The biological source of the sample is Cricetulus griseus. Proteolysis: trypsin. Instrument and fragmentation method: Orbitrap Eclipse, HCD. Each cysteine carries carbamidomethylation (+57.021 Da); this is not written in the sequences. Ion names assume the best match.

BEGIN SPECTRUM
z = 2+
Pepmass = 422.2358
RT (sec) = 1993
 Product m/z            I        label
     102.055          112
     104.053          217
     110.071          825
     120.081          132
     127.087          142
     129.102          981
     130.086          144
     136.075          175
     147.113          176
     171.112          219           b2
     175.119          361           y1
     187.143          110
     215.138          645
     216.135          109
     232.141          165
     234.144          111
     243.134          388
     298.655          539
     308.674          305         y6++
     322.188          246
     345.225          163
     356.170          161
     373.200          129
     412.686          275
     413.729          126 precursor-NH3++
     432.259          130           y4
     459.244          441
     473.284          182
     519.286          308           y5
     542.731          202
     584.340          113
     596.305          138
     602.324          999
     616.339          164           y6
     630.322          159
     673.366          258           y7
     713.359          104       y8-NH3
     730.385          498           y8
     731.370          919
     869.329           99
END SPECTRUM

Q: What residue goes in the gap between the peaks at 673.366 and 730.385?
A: Measured gap 57.019 versus residue mass 57.021: a match to glycine (G).

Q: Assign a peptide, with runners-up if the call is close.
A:
* LGGPSGSLR - 99%

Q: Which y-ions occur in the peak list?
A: y1, y4, y5, y6, y7 and y8.

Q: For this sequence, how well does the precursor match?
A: The m/z calculates to 422.2378, so the error is -4.7 ppm.

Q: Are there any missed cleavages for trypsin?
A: Count: 0.

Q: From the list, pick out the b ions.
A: b2.